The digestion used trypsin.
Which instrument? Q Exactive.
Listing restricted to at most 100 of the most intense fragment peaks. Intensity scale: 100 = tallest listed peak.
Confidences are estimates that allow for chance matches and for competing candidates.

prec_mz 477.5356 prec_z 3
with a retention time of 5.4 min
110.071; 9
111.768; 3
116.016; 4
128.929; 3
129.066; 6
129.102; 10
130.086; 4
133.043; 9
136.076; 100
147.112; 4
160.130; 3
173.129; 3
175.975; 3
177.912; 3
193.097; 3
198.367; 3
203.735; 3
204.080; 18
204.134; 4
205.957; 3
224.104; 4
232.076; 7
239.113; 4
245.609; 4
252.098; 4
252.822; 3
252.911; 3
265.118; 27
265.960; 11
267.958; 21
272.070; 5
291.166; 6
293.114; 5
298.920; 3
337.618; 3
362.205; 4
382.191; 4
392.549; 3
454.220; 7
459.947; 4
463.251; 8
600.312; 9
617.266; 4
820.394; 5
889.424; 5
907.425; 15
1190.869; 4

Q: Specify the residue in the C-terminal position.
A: Lysine [K].

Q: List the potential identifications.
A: YEC[+57.0215]ASGYHTASGK
Est. probability: 90%
Other possibilities: none found

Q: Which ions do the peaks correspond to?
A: 147.112 [y_1] | 204.134 [y_2] | 291.166 [y_3] | 362.205 [y_4] | 463.251 [y_5] | 600.312 [y_6] | 382.191 [y_7^2] | 820.394 [y_8] | 907.425 [y_9] | 454.220 [y_9^2] | 293.114 [b_2] | 129.102 [y_1-H2O] | 130.086 [y_1-NH3] | 889.424 [y_9-H2O] | 265.118 [a_2] | 204.080 [int C[+57.0215]A-CO] | 232.076 [int C[+57.0215]A] | 239.113 [int HT] | 110.071 [H immonium] | 133.043 [C(cam) immonium] | 136.076 [Y immonium]

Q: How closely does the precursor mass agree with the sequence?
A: Calculation gives m/z 477.5384, hence an error of -5.8 ppm.

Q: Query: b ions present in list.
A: b2.